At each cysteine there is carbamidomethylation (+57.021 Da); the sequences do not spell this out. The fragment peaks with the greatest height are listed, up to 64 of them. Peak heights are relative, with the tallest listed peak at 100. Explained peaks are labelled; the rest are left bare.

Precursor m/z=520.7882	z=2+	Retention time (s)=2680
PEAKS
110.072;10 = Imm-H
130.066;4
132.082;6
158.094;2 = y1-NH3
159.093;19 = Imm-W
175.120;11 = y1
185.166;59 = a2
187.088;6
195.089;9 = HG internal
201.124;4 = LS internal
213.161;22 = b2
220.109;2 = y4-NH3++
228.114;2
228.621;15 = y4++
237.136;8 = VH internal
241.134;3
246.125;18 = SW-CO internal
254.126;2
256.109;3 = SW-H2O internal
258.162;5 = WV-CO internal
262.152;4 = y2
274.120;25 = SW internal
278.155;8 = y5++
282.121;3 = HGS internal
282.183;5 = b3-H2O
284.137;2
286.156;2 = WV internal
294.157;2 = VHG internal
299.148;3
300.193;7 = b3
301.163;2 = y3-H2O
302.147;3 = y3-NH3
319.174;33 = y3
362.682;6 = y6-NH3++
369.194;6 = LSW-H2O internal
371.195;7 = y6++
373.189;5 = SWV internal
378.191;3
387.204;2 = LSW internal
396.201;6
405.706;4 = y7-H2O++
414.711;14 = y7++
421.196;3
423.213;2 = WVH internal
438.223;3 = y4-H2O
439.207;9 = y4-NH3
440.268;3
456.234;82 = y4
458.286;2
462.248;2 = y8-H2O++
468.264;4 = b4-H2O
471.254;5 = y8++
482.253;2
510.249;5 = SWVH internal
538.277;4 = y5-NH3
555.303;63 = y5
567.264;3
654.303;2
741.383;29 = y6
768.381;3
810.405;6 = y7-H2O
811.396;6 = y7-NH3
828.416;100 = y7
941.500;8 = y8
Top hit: VLSWVHGSR [99%]
Mods: none | Formula: C47H73N15O12 | Monoisotopic mass: 1039.5563 Da | Error: +5.3 ppm | Intensity explained: 92% | Bond coverage: 8 of 8 | Protein match: Glutathione hydrolase 7 (GGT7, Q9UJ14) | Position in protein: 631-639 | Order taken from the database: none

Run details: Sampled organism(s): Homo sapiens. The peptide ions were fragmented by HCD.